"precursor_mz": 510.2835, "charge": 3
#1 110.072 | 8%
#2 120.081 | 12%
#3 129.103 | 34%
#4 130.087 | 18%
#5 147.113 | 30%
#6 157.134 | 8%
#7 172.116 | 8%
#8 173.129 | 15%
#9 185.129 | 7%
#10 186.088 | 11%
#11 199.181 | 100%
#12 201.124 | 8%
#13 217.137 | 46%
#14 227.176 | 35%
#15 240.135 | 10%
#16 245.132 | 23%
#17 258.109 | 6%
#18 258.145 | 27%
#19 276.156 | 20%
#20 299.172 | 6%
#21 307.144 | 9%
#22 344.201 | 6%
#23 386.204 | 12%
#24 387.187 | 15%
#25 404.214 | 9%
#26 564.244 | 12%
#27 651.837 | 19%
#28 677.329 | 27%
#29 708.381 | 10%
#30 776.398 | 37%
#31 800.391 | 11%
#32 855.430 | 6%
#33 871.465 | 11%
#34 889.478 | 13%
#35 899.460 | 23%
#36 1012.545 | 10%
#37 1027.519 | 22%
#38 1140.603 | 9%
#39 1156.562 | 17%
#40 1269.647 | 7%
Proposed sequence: ILANLDRETVQEK, secure
PTMs: none; Precursor error: +2.0 ppm; Bonds covered: 6 of 12; Protein match: Protein SERAC1 (SERAC1, Q96JX3); Residues: 362-374; Residues whose order the peaks leave open: A3-D6, R7-V10
Peak assignments: 129.103 (y1-H2O), 130.087 (y1-NH3), 147.113 (y1), 157.134 (int. LA-CO), 173.129 (int. TV-CO), 185.129 (int. LA), 186.088 (int. AN), 199.181 (a2), 201.124 (int. TV), 227.176 (b2), 258.109 (int. QE), 258.145 (y2-H2O), 276.156 (y2), 299.172 (int. LAN), 386.204 (y3-H2O), 387.187 (y3-NH3), 404.214 (y3), 651.837 (y11(2+)), 708.381 (y12(2+)), 871.465 (y7-H2O), 889.478 (y7)

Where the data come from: The sample derives from Homo sapiens. Sample conditions: strain: HEK293T; material: cells; method: Q Exactive, data-dependent MS/MS. The peptides come from proteins digested with trypsin. These are HCD spectra.